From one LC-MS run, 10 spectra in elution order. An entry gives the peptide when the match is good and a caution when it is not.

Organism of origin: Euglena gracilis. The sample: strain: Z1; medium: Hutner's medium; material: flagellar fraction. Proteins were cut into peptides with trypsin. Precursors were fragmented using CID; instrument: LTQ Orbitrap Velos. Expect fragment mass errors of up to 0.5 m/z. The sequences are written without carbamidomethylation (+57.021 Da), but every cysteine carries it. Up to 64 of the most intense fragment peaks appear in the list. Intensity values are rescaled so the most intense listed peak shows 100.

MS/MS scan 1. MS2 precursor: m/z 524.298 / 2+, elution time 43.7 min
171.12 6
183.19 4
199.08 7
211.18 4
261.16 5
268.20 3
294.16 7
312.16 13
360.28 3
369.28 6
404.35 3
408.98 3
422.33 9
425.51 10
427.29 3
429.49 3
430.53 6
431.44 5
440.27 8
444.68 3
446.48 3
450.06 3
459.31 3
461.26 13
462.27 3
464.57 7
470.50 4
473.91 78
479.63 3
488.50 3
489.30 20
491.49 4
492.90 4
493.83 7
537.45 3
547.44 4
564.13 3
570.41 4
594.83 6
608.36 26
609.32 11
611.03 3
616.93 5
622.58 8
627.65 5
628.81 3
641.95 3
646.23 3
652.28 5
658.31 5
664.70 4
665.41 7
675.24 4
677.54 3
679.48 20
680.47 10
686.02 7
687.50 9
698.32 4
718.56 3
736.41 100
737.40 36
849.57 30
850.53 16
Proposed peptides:
  TPIGAFGGSLK (0.99)
Modifications: none
Residues whose order the peaks leave open: G8-K11
Ions assigned: 736.41 -> y(8); 473.91 -> y(10)++; 737.40 -> y(8) iso1; 849.57 -> y(9); 608.36 -> y(6); 679.48 -> y(7); 850.53 -> y(9) iso1; 461.26 -> y(5); 312.16 -> b(3); 609.32 -> y(6) iso1; 680.47 -> y(7) iso1; 425.51 -> y(9)++; 422.33 -> b(5)-H2O; 440.27 -> b(5); 294.16 -> b(3)-H2O; 199.08 -> b(2); 171.12 -> a(2); 369.28 -> b(4); 404.35 -> y(4); 462.27 -> y(5) iso1

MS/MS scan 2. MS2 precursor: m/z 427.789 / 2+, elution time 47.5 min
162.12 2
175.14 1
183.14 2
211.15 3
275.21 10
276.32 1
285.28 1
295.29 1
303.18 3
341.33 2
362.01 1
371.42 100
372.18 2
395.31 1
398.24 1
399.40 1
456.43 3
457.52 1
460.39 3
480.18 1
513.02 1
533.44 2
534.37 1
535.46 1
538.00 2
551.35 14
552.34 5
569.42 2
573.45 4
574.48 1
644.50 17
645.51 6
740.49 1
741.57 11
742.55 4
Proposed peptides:
  LPAITIVK (0.75)
  anything else (0.25)
Ions assigned: 371.42 -> y(7)++; 644.50 -> y(6); 741.57 -> y(7); 645.51 -> y(6) iso1; 573.45 -> y(5); 742.55 -> y(7) iso1; 460.39 -> y(4); 211.15 -> b(2); 183.14 -> a(2); 574.48 -> y(5) iso1

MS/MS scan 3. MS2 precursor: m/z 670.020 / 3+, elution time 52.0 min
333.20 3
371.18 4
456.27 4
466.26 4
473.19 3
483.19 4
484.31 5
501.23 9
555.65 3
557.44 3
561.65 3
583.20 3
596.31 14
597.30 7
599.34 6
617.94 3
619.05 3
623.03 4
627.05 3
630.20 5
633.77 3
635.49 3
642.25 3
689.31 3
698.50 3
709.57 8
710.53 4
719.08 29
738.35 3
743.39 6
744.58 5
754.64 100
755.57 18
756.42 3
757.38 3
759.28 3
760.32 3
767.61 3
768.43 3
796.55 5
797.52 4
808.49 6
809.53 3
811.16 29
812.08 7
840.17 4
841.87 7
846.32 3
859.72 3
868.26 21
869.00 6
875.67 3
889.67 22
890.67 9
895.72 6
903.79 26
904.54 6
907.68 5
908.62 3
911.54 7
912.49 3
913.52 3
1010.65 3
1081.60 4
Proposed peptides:
  SDANLAEADIIVVNGHEIK (0.99)
Modifications: none
Residues whose order the peaks leave open: S1-D2, E7-V12, V13-N14, G15-K19
Ions assigned: 754.64 -> y(14)++; 719.08 -> y(13)++; 811.16 -> y(15)++; 903.79 -> y(17)++; 868.26 -> y(16)++; 501.23 -> b(5); 796.55 -> y(7); 583.20 -> y(5)

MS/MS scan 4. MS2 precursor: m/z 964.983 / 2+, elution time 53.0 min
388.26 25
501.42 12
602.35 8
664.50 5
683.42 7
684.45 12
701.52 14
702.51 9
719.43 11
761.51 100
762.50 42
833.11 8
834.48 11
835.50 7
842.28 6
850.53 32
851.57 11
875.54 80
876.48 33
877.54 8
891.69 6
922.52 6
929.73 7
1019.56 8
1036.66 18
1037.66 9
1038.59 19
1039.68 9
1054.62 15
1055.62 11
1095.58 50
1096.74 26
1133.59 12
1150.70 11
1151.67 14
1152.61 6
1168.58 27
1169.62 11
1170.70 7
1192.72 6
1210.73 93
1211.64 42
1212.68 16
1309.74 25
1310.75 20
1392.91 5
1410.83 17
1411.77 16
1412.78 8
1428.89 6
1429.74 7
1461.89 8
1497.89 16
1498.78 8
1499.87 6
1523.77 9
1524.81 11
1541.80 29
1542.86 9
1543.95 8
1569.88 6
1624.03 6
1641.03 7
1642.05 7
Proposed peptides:
  FVNASTVDGYNPYIVNR (0.99)
Modifications: none
Residues whose order the peaks leave open: F1-V2, N3-A4, N16-R17
Ions assigned: 761.51 -> y(6); 1210.73 -> y(10); 875.54 -> y(7); 1095.58 -> y(9); 762.50 -> y(6) iso1; 1211.64 -> y(10) iso1; 876.48 -> y(7) iso1; 1541.80 -> b(14); 1168.58 -> b(11); 1096.74 -> y(9) iso1; 1309.74 -> y(11); 388.26 -> y(3); 1310.75 -> y(11) iso1; 1038.59 -> y(8); 1410.83 -> y(12); 1411.77 -> y(12) iso1; 1497.89 -> y(13); 1054.62 -> b(10); 1151.67 -> b(11)-NH3; 701.52 -> b(7)-H2O; 501.42 -> y(4); 1169.62 -> b(11) iso1; 834.48 -> b(8); 719.43 -> b(7); 1055.62 -> b(10) iso1; 1524.81 -> b(14)-NH3; 1542.86 -> b(14) iso1; 1523.77 -> b(14)-H2O; 1039.68 -> y(8) iso1; 833.11 -> y(15)-H2O++; 602.35 -> b(6)-H2O; 1498.78 -> y(13) iso1; 1642.05 -> b(15) iso1; 1641.03 -> b(15); 835.50 -> b(8) iso1; 1429.74 -> b(13) iso1; 1428.89 -> b(13); 1152.61 -> b(11)-NH3 iso1; 842.28 -> y(15)++; 1192.72 -> y(10)-H2O; 1392.91 -> y(12)-H2O; 664.50 -> y(5)

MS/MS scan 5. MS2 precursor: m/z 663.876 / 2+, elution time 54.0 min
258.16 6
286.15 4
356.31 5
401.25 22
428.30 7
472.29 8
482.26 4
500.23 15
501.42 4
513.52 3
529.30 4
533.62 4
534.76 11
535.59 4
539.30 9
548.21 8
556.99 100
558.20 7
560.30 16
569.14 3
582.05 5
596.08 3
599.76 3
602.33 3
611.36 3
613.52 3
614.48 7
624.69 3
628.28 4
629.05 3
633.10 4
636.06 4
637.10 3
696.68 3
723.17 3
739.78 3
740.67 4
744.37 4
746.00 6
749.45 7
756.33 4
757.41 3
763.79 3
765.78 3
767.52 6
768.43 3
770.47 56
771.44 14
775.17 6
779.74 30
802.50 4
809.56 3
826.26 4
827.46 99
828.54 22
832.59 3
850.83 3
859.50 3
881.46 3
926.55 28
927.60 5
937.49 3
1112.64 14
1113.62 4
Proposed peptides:
  TIWVGPLPGGTTK (0.99)
Modifications: none
Residues whose order the peaks leave open: T1-I2, P6-L7, P8-K13
Ions assigned: 556.99 -> y(11)++; 827.46 -> y(9); 770.47 -> y(8); 926.55 -> y(10); 401.25 -> b(3); 828.54 -> y(9) iso1; 560.30 -> y(6); 500.23 -> b(4); 1112.64 -> y(11); 771.44 -> y(8) iso1; 539.30 -> b(5)-H2O; 472.29 -> a(4); 749.45 -> b(7)-H2O; 767.52 -> b(7); 927.60 -> y(10) iso1; 1113.62 -> y(11) iso1; 529.30 -> a(5); 482.26 -> b(4)-H2O; 501.42 -> b(4) iso1; 768.43 -> b(7) iso1; 809.56 -> y(9)-H2O

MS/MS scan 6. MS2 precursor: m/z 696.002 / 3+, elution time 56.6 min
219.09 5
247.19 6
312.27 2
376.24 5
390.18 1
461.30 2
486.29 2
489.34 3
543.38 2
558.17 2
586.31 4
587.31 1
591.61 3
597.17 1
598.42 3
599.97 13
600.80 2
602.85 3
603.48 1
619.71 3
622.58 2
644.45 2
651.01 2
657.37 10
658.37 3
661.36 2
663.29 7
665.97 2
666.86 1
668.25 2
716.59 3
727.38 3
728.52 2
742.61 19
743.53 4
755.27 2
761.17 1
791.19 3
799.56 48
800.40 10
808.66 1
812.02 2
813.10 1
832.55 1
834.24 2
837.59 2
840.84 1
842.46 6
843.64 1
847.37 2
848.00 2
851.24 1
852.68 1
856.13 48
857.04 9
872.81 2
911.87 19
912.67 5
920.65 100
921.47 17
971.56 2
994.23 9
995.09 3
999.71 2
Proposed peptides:
  VFELNLGDLNEDESQAHR (0.99)
Modifications: none
Residues whose order the peaks leave open: L9-N10, S14-R18
Ions assigned: 920.65 -> y(16)++; 856.13 -> y(15)++; 799.56 -> y(14)++; 742.61 -> y(13)++; 911.87 -> y(16)-H2O++ or y(16)-NH3++; 599.97 -> y(10)++; 657.37 -> y(11)++; 994.23 -> y(17)++; 247.19 -> b(2); 842.46 -> y(7); 376.24 -> b(3); 586.31 -> b(5)-NH3; 727.38 -> y(6); 598.42 -> y(5); 716.59 -> b(6); 489.34 -> b(4); 971.56 -> y(8); 728.52 -> y(6) iso1; 843.64 -> y(7) iso1; 587.31 -> b(5)-NH3 iso1

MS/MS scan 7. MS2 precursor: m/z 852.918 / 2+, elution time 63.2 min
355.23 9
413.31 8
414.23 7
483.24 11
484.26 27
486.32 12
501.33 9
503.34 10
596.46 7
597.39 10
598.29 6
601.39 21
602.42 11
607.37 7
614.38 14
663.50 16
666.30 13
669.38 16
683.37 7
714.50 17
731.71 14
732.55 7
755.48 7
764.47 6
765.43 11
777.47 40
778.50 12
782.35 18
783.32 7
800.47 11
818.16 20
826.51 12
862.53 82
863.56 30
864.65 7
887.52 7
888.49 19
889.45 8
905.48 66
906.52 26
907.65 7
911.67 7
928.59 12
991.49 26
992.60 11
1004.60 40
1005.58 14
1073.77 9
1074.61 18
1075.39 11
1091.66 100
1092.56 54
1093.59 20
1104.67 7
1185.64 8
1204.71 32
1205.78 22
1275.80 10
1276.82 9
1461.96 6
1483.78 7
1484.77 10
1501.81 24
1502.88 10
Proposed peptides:
  QDWALSVQNCWIGK (0.99)
Modifications: only the fixed ones
Residues whose order the peaks leave open: Q1-D2, W11-I12, G13-K14
Ions assigned: 1091.66 -> y(9); 905.48 -> y(7); 1092.56 -> y(9) iso1; 1004.60 -> y(8); 777.47 -> y(6); 1204.71 -> y(10); 484.26 -> b(4)-NH3; 906.52 -> y(7) iso1; 1501.81 -> b(12); 1205.78 -> y(10) iso1; 888.49 -> y(7)-NH3; 1074.61 -> y(9)-NH3; 663.50 -> y(5); 731.71 -> y(12)++; 1005.58 -> y(8) iso1; 614.38 -> b(5); 778.50 -> y(6) iso1; 928.59 -> b(8); 486.32 -> y(4)-NH3; 483.24 -> b(4)-H2O; 800.47 -> b(7); 503.34 -> y(4); 597.39 -> b(5)-NH3; 1275.80 -> y(11); 1502.88 -> b(12) iso1; 1484.77 -> b(12)-NH3; 1276.82 -> y(11) iso1; 501.33 -> b(4); 413.31 -> b(3)-NH3; 889.45 -> y(7)-NH3 iso1; 1185.64 -> b(10)-NH3; 887.52 -> y(7)-H2O; 1483.78 -> b(12)-H2O; 596.46 -> b(5)-H2O; 683.37 -> b(6)-H2O; 1461.96 -> y(12)

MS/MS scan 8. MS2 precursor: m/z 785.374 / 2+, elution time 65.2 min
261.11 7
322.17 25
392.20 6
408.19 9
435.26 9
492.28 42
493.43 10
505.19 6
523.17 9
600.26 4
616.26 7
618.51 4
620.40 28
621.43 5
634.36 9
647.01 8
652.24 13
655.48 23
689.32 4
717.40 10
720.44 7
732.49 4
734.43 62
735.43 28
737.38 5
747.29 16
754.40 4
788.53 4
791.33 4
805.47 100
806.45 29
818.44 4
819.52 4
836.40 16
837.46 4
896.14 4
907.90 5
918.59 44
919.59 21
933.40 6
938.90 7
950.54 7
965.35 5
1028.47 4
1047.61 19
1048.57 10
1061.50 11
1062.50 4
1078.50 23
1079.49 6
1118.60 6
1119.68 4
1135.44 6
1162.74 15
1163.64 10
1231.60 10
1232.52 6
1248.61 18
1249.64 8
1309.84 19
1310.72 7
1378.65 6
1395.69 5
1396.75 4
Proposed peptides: unassigned

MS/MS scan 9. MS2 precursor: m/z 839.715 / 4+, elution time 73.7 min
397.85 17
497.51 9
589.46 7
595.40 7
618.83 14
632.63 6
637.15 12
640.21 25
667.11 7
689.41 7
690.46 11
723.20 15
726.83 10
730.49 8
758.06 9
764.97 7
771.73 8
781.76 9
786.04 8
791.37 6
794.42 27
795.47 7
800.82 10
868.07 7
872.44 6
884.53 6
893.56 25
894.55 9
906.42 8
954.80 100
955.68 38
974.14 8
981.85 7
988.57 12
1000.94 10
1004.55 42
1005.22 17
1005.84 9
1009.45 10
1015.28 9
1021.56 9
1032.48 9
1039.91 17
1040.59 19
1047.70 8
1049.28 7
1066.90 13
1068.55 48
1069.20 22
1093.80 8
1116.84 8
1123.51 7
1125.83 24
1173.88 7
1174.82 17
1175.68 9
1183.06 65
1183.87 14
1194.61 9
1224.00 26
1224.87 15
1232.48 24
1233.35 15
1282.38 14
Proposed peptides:
  HSADLAQAVVDNGAVPLLVLCVQEPELTLKR (0.90)
Modifications: only the fixed ones
Residues whose order the peaks leave open: H1-A6, D11-N12, L17-R31
Ions assigned: 954.80 -> y(16)++; 1183.06 -> y(21)++; 1068.55 -> y(19)++; 1004.55 -> y(17)++; 794.42 -> b(8); 893.56 -> b(9); 1232.48 -> y(22)++; 397.85 -> b(8)++; 1039.91 -> y(18)++; 723.20 -> b(7); 894.55 -> b(9) iso1; 906.42 -> y(15)++; 795.47 -> b(8) iso1; 1173.88 -> y(21)-H2O++; 595.40 -> b(6)

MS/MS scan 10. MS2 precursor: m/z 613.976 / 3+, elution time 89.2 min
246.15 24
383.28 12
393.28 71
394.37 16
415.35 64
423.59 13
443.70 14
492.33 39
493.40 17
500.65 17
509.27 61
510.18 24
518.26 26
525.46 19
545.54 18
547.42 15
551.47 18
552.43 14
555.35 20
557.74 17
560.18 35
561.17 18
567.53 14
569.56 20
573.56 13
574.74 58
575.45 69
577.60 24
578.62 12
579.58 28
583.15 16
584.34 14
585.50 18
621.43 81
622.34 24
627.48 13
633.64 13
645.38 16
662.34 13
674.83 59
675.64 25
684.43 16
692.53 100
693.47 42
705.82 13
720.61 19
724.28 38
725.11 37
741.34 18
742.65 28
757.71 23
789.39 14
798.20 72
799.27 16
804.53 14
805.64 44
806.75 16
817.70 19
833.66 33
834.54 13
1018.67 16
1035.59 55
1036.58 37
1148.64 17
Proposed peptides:
  AVCMISNSTAIAEVFAR (0.99)
Modifications: only the fixed ones
Residues whose order the peaks leave open: A1-I5, N7-A10
Ions assigned: 692.53 -> y(6); 621.43 -> y(5); 798.20 -> b(15)++; 393.28 -> y(3); 575.45 -> b(5); 509.27 -> b(10)-H2O++; 674.83 -> b(13)++; 574.74 -> b(11)++; 1035.59 -> b(10); 805.64 -> y(7); 693.47 -> y(6) iso1; 492.33 -> y(4); 724.28 -> b(14)++; 1036.58 -> b(10) iso1; 833.66 -> b(16)++; 518.26 -> b(10)++; 246.15 -> y(2); 622.34 -> y(5) iso1; 1148.64 -> b(11); 493.40 -> y(4) iso1; 806.75 -> y(7) iso1; 394.37 -> y(3) iso1; 547.42 -> a(5); 662.34 -> b(6); 633.64 -> y(12)++